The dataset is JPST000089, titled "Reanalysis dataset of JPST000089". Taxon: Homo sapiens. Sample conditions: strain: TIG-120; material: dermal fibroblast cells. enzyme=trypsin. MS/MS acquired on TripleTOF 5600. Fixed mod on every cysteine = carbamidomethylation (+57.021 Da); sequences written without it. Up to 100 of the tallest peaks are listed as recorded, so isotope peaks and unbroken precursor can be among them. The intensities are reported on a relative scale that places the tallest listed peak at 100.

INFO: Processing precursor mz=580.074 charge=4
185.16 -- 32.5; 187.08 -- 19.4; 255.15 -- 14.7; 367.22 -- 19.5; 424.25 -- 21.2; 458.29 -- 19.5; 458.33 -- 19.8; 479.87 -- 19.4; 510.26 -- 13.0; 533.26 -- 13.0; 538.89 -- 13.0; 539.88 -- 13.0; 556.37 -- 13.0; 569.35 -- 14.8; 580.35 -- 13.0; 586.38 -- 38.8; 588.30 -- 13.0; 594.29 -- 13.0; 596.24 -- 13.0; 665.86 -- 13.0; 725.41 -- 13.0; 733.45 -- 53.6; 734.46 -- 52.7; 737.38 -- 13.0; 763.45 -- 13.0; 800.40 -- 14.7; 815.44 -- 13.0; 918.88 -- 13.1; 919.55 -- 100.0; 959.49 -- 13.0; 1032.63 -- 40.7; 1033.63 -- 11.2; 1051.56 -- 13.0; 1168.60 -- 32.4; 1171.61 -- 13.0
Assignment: VIAGTIDQTTGEVLSVFQAVLR
Estimated confidence: toss-up
Neutral mass: 2316.267 Da
Interpreted peaks: 367.22 [y6++], 424.25 [b5-H2O], 569.35 [y5-NH3], 733.45 [y6], 815.44 [y15-H2O++], 919.55 [y8], 1032.63 [y9], 1033.63 [y9 isotope], 1168.60 [b12-H2O]